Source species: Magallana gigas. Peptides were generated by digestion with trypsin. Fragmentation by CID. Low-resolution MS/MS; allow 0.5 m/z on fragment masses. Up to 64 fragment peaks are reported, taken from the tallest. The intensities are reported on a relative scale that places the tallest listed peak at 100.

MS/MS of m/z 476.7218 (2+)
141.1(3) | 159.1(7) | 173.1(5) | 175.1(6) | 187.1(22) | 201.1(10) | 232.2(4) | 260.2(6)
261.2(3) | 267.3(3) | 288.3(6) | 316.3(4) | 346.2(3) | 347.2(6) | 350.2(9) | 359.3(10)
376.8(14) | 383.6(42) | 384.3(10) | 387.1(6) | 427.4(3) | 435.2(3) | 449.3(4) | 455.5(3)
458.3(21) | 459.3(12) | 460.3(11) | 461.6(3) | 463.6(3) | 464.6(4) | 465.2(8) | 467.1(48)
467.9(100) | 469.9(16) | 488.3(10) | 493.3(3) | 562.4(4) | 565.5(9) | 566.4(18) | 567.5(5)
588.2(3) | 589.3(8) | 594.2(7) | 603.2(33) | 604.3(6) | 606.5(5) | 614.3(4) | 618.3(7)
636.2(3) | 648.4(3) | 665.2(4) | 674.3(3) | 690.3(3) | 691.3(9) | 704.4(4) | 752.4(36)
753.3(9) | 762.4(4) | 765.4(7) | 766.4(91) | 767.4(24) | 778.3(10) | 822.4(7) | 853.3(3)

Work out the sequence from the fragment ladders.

The precursor ion (m/z 476.7218, charge 2+) has a neutral mass of 951.429 Da.

Reading the y ions from the C-terminus, with water plus a proton (19.018) as the start:
y1 175.1: +156.1 = R
y2 288.3: +113.2 = L/I
y3 359.3: +71.0 = A
y4 488.3: +129.0 = E
y5 603.2: +114.9 = D
y6 766.4: +163.2 = Y
MH+ - last y ion: 186.0 = a gap that could be W, or A + D, or E + G, or S + V

b series, N-terminal residue first, counted from a proton (1.007):
b ion 187.1: +186.1 = a gap that could be W, or A + D, or E + G, or S + V
b ion 350.2: +163.1 = Y
b ion 465.2: +115.0 = D
b ion 594.2: +129.0 = E
b ion 665.2: +71.0 = A
b ion 778.3: +113.1 = L/I
Final b -> MH+ less water: 156.1 = R

That gives (186.1 Da)YDEALR; these steps do not settle the rest. L = Leu or Ile.

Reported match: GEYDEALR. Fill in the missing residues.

186.1: GE, 186.064 by calculation
Peptide mass: 951.430 Da (calculated).

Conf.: very high
Assignments: 175.1 = y1 +R, 288.3 = y2 +L, 359.3 = y3 +A, 488.3 = y4 +E, 603.2 = y5 +D, 766.4 = y6 +Y, 383.6 = y6++, 187.1 = b2 +GE, 350.2 = b3 +Y, 465.2 = b4 +D, 594.2 = b5 +E, 665.2 = b6 +A, 778.3 = b7 +L, 159.1 = a2, 467.9 = p-H2O++, 604.3 = y5 iso1, 767.4 = y6 iso1